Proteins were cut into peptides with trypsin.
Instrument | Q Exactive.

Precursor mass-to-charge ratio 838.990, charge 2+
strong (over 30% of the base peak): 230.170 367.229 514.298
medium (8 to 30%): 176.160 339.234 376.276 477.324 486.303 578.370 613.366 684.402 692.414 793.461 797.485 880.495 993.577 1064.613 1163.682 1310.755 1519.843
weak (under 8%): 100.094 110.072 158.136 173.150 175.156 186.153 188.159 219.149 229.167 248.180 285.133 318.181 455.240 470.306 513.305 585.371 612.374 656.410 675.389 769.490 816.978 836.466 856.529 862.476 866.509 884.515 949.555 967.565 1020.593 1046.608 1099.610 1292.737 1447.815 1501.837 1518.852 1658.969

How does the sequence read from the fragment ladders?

Converting the precursor at m/z 838.990 (2+) to neutral mass gives 1675.965 Da.

The y ions, taken from the C-terminus, build up from water plus a proton (19.018):
y1 376.276: +357.258 = K(+229.16)
y2 477.324: +101.048 = T
y3 578.370: +101.046 = T
y4 692.414: +114.044 = N
y5 793.461: +101.047 = T
y6 880.495: +87.034 = S
y7 993.577: +113.082 = L/I
y8 1064.613: +71.036 = A
y9 1163.682: +99.069 = V
y10 1310.755: +147.073 = F
The whole peptide (MH+) lies 366.22 above the last y ion, matching H with the terminal +229.16

Series: b; read from: N-terminus; start: a proton (1.007):
b1 367.229: +366.222 = H with the terminal +229.16
b2 514.298: +147.069 = F
b3 613.366: +99.068 = V
b4 684.402: +71.036 = A
b5 797.485: +113.083 = L/I
b6 884.515: +87.030 = S
b8 1099.610: +215.095 = a gap that fits N + T, or Q + S (order open)
Final b -> MH+ less water: 559.35 = an unresolved gap

Match: [TMT6plex]-HFVALSTNTTK[TMT6plex], calculated mass 1675.966 Da. The steps do not tell L from I, so the letters chosen there are not shown by the ladders.

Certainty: confident
Annotation:
110.072	Imm-H
230.170	intact tag
318.181	int(FVA)
339.234	a1
367.229	b1
376.276	y1
477.324	y2
486.303	a2
514.298	b2
578.370	y3
585.371	a3
613.366	b3
656.410	a4
675.389	y4-NH3
684.402	b4
692.414	y4
769.490	a5
793.461	y5
797.485	b5
856.529	a6
862.476	y6-H2O
866.509	b6-H2O
880.495	y6
884.515	b6
967.565	b7-H2O
993.577	y7
1046.608	y8-H2O
1064.613	y8
1099.610	b8
1163.682	y9
1292.737	y10-H2O
1310.755	y10